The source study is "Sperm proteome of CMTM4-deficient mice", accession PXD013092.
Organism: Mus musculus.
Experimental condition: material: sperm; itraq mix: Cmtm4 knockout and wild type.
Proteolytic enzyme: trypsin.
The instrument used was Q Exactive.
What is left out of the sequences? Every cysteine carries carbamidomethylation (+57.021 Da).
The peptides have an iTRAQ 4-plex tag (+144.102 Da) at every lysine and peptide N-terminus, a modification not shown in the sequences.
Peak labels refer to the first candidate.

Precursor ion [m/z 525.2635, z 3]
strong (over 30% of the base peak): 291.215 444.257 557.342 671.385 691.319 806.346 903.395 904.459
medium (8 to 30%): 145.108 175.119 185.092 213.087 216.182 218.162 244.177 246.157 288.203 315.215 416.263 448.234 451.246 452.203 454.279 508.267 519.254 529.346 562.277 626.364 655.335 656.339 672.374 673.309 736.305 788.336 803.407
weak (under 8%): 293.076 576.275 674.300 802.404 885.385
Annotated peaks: {"y1 +R": 175.119, "y2 +I": 288.203, "y3 +C": 448.234, "y4 +N": 562.277, "y5 +E": 691.319, "y6 +D": 806.346, "y7 +P": 903.395, "y7^2": 452.203, "b1 +V": 244.177, "b2 +A": 315.215, "b3 +E": 444.257, "b4 +L": 557.342, "b5 +N": 671.385, "y5-18": 673.309, "y6-18": 788.336, "y7-18": 885.385, "a1": 216.182, "a3": 416.263, "a4": 529.346, "internal PD-28": 185.092, "internal PD": 213.087, "cleaved tag": 145.108}
ID: VAELNPDENCIR (near certain, 99%)
PTMs: only the fixed ones | Formula: C62[13C]3H108N19[15N]O23S | Monoisotopic mass: 1572.7688 Da | Error: -0.1 ppm | Share of listed intensity explained: 65% | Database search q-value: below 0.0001 | Source protein: Sulfide:quinone oxidoreductase, mitochondrial (Sqor, Q9R112) | Measured neutral mass: 1572.769 Da | Order taken from the database: none